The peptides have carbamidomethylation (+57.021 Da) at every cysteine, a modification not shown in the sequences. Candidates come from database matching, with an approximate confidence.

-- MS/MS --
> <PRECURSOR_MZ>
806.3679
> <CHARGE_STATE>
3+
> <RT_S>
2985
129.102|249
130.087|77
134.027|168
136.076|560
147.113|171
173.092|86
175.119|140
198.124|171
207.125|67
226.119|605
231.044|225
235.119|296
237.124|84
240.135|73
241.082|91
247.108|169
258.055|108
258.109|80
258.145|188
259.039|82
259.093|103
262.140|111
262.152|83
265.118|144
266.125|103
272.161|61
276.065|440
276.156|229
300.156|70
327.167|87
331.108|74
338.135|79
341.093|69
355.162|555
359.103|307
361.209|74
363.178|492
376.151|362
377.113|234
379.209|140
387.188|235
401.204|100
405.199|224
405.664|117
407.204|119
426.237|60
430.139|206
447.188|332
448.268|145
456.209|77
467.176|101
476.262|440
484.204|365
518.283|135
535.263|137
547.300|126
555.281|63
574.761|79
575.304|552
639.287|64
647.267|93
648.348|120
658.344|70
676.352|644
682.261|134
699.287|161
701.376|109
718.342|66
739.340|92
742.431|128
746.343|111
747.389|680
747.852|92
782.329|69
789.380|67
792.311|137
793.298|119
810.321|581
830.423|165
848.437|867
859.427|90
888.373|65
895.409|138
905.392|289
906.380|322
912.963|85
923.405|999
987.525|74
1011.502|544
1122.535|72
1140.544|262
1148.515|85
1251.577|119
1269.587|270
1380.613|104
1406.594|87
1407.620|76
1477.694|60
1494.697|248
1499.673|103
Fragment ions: [(129.102, "y1-H2O"), (130.087, "y1-NH3"), (136.076, "Imm-Y"), (147.113, "y1"), (173.092, "internal-TA"), (198.124, "internal-PQ-CO"), (207.125, "internal-PH-CO"), (226.119, "internal-PQ"), (235.119, "internal-PH"), (237.124, "internal-YT-CO"), (241.082, "internal-EE-H2O"), (247.108, "internal-YT-H2O"), (258.055, "b2-H2O"), (258.109, "internal-QE"), (258.145, "y2-H2O"), (259.039, "b2-NH3"), (259.093, "internal-EE"), (265.118, "internal-YT"), (266.125, "internal-HQ"), (272.161, "internal-TGL"), (276.065, "b2"), (276.156, "y2"), (300.156, "internal-GLE"), (355.162, "internal-PQE"), (359.103, "b3-H2O"), (363.178, "internal-PHQ"), (377.113, "b3"), (379.209, "internal-HQI"), (387.188, "y3-H2O"), (401.204, "internal-TGLE"), (405.199, "y3"), (405.664, "b7(2+)"), (407.204, "internal-TAPH"), (430.139, "b4-H2O"), (476.262, "internal-PHQI"), (484.204, "internal-PQEE"), (518.283, "y4"), (574.761, "b10(2+)"), (575.304, "y5"), (639.287, "b11(2+)"), (647.267, "internal-PQEEY"), (658.344, "y6-H2O"), (676.352, "y6"), (682.261, "b6"), (701.376, "internal-PHQIPQ"), (739.340, "y13-NH3(2+)"), (747.389, "y7"), (747.852, "y13(2+)"), (782.329, "a7"), (792.311, "b7-H2O"), (793.298, "b7-NH3"), (810.321, "b7"), (830.423, "y8-H2O"), (848.437, "y8"), (895.409, "a8"), (905.392, "b8-H2O"), (906.380, "b8-NH3"), (923.405, "b8"), (1011.502, "y9"), (1122.535, "y10-H2O"), (1140.544, "y10"), (1148.515, "b10"), (1251.577, "y11-H2O"), (1269.587, "y11"), (1380.613, "y12-NH3"), (1406.594, "b12"), (1494.697, "y13")]
Putative IDs:
* CN(+0.98)TAPHQIPQEEYTATGLEEK | 0.99
PTMs: deamidation on N2; Theoretical neutral mass: 2416.0853 Da; Precursor error: -1.4 ppm; Intensity explained: 81%; Backbone bonds with an ion: 16 of 20; Protein match: Titin (TTN, Q8WZ42); Protein's organism: Homo sapiens; Precursor neutral mass: 2416.082 Da; Order taken from the database: C1-N2, A4-H6, P9-Q10

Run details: Organism: Homo sapiens. Sample conditions: clinical group: histologically normal; time: fetal; material: heart; extract: basic reversed-phase peptide fractionation; method: basic reversed-phase fractionation, LTQ Orbitrap Elite; fraction: 03. The protein sample was treated with trypsin for digestion. Frag. method: HCD.